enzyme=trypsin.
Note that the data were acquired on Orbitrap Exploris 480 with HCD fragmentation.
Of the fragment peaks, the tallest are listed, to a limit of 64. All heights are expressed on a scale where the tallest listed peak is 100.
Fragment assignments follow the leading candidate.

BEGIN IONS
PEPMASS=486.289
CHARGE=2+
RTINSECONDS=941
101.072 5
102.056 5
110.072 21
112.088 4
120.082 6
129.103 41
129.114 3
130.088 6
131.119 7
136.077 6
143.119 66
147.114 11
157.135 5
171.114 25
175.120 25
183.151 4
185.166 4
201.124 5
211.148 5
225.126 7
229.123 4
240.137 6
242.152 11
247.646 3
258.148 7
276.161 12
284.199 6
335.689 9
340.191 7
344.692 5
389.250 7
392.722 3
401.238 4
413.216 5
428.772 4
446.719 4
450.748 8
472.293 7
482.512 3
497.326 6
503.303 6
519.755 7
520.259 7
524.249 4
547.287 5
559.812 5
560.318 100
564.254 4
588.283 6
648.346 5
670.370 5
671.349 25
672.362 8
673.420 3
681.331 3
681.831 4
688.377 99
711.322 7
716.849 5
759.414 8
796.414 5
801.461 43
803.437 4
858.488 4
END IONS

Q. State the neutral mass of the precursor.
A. (m/z − 1.00728) × 2 = 970.563 Da.

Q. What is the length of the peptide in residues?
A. It has 9 residues.

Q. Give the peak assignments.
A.
y1	175.12
y3	389.25
y4	503.30
y5	560.32
y6	688.38
y6++	344.69
y7	801.46
y7++	401.24
b2	171.11
b3	284.20
y6-H2O	670.37
y6-NH3	671.35
y6-H2O++	335.69
y7-NH3++	392.72
a2	143.12
int(IQ)	242.15
int(IQGN)	413.22
Q immonium	101.07
R-NH3 immonium	112.09
R immonium	129.11

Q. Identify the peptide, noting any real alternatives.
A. GIIQGNLTR, probability 0.99

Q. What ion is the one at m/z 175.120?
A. The peak at m/z 175.120 belongs to y1, i.e. the last residue (R), charge 1+.

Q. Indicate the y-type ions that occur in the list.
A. y1, y3, y4, y5, y6 and y7.

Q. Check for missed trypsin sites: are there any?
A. No site was missed.

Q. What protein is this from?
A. ATP-grasp 4 super protein (DEACI_2861, A0A8S0X6B1), residues 223 to 231.